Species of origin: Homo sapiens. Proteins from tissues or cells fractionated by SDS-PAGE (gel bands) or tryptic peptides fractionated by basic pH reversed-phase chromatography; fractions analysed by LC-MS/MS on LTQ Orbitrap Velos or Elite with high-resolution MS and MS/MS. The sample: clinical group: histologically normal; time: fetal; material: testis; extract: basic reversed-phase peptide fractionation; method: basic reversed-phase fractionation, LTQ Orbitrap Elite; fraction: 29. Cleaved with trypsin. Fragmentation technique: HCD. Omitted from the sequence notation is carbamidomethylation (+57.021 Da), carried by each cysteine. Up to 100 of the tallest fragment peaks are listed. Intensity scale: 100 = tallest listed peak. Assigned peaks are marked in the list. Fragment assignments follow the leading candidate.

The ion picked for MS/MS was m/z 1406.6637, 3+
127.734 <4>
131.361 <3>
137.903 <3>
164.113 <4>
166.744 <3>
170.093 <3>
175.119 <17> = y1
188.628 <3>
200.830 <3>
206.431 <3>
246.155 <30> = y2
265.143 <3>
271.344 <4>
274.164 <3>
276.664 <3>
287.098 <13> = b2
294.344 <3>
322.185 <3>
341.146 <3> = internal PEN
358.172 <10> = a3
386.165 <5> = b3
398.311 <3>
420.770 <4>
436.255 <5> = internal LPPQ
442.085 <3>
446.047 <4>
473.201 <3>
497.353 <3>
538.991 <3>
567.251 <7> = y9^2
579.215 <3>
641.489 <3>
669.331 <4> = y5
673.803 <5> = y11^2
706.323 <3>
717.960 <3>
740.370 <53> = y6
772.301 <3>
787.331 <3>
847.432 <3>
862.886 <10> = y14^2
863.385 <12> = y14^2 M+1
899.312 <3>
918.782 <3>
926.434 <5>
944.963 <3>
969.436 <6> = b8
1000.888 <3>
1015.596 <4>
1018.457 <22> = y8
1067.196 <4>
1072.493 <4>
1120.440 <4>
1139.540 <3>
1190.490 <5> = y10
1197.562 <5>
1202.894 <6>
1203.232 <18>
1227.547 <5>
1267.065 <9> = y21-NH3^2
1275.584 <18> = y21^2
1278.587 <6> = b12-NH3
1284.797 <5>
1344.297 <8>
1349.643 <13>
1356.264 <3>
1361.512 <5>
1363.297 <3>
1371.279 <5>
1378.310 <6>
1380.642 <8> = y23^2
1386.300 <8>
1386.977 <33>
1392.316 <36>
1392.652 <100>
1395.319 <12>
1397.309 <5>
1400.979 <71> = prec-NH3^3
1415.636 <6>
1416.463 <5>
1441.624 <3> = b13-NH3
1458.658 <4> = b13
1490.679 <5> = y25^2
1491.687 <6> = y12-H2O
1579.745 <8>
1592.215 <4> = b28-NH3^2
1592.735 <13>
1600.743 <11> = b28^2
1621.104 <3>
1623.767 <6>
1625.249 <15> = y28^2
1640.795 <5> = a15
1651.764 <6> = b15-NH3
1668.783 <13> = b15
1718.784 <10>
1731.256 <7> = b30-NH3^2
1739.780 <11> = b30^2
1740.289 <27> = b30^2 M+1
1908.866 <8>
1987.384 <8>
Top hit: [Carbamyl]-ENVPENSRPATGYPLPPQIFNESQYRGDYDAFFEAR - 0.90
Modified residues: carbamylation on the N-terminus
Formula: C188H269N51O61
Share of listed intensity explained: 48%
Bonds covered: 15 of 35
Protein match: Adapter SH3BGRL (SH3BGRL, O75368)
Species: Homo sapiens